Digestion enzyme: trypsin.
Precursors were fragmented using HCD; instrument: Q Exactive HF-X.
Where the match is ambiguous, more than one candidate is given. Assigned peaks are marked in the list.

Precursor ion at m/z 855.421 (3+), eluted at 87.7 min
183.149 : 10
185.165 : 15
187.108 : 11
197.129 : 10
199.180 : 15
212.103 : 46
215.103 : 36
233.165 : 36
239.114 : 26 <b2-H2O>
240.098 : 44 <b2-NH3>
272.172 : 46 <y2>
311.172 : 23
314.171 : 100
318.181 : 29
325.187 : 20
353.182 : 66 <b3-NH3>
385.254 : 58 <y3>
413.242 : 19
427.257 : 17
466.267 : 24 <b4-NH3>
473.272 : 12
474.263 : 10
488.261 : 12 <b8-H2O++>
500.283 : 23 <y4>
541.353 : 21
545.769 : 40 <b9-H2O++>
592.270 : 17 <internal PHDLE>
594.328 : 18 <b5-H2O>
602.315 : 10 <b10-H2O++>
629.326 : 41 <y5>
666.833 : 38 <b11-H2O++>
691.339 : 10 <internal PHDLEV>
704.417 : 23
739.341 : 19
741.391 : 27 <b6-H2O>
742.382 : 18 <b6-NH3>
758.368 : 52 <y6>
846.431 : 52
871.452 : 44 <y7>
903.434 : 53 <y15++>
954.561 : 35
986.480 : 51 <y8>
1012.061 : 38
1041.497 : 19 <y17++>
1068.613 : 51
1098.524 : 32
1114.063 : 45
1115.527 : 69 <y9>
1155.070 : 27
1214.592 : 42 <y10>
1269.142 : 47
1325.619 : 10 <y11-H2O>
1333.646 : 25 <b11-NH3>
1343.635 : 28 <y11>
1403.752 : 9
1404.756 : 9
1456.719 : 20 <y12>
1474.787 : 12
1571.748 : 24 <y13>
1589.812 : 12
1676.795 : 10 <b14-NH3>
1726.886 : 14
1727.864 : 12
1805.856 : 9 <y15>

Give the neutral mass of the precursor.
2563.241 Da, which is the difference m/z − 1.00728 multiplied by 3.

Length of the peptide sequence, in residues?
The peptide has 21 residues.

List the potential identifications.
QQLLEFPHDLEVEDLEEDIPR - near certain

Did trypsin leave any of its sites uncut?
Missed cleavages: none.